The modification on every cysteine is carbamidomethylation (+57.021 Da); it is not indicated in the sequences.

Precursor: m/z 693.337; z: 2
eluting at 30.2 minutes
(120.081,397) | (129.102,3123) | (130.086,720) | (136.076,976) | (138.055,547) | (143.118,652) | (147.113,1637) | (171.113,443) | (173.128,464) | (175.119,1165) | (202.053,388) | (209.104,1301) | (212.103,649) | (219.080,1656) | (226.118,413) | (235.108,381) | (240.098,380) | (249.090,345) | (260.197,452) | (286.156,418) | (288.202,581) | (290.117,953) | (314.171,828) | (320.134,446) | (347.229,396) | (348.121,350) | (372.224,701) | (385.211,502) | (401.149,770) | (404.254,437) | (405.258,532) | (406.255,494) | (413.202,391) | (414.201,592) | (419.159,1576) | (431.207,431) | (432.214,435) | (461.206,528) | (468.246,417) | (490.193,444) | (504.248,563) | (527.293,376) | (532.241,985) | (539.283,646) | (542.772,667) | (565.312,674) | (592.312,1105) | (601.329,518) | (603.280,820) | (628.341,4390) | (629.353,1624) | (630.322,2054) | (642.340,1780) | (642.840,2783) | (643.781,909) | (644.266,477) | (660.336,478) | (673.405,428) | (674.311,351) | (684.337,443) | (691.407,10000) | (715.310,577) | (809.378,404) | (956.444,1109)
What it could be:
- SDVKFEDRFDK: 90%
Backbone bonds with an ion: 6 of 10
Measured neutral mass: 1384.659 Da
Assignments: 129.102 [y1-H2O]; 147.113 [y1]; 956.444 [y7]; 592.312 [y9++]; 130.086 [y1-NH3]; 565.312 [y4]; 542.772 [y8++]; 684.337 [p-H2O++]; 809.378 [y6]; 120.081 [immonium F]; 413.202 [b4-NH3]

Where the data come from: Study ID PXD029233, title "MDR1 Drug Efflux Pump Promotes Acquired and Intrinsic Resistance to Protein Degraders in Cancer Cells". The analysed material came from Homo sapiens. Sample conditions: strain: SUM159; material: cancer cells; resistance: MZ1-resistant; extract: total proteome. Proteins were proteolysed with trypsin. Fragmentation | HCD.